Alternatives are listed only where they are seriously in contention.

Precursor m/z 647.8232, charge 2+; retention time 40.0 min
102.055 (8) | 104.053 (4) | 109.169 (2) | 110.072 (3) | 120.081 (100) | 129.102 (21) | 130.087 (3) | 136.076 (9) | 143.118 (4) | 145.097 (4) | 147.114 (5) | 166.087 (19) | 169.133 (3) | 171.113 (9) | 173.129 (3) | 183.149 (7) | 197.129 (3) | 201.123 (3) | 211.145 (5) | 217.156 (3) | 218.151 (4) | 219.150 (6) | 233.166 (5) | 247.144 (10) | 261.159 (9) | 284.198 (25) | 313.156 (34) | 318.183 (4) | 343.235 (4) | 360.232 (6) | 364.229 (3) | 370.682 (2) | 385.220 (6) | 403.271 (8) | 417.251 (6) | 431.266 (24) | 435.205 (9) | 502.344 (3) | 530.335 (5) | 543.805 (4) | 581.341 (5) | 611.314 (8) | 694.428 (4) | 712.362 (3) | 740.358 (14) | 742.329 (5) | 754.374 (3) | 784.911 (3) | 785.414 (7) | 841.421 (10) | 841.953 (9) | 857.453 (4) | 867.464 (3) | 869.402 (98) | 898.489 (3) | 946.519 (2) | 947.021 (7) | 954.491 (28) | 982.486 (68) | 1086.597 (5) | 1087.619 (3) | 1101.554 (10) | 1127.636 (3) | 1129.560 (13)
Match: DRLPEEEIFF
Chance of being right: 0.99
Alternative assignments: n/a
PTMs: none
Calculated mass: 1293.6241 Da
Error: +6.0 ppm
Intensity explained: 63%
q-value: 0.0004
Source protein: Nitroreductase family (rdxA, Q6LX01)
Location: 191-200
Observed mass: 1293.632 Da
Order taken from the database: D1-L3, P4-E5
Assignments: {"120.08": "F immonium", "869.40": "b7", "982.49": "b8", "313.16": "y2", "954.49": "a8", "166.09": "y1", "740.36": "b6", "1129.56": "b9", "1101.55": "a9", "261.16": "int. IF", "435.21": "b7^2", "102.06": "E immonium", "611.31": "b5", "183.15": "int. LP-28", "385.22": "b3", "211.15": "int. LP", "233.17": "int. IF-28", "712.36": "a6", "370.68": "b6^2"}

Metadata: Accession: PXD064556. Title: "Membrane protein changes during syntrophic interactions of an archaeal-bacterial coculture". The study's record names Nitratidesulfovibrio vulgaris str. Hildenborough and Methanococcus maripaludis S2. Recorded for this sample: treatment: monoculture; material: whole cells; medium: CCMA medium, anaerobic, 37 °C; time: stationary phase. Cleaved with trypsin. Acquisition: HCD on Orbitrap Exploris 480.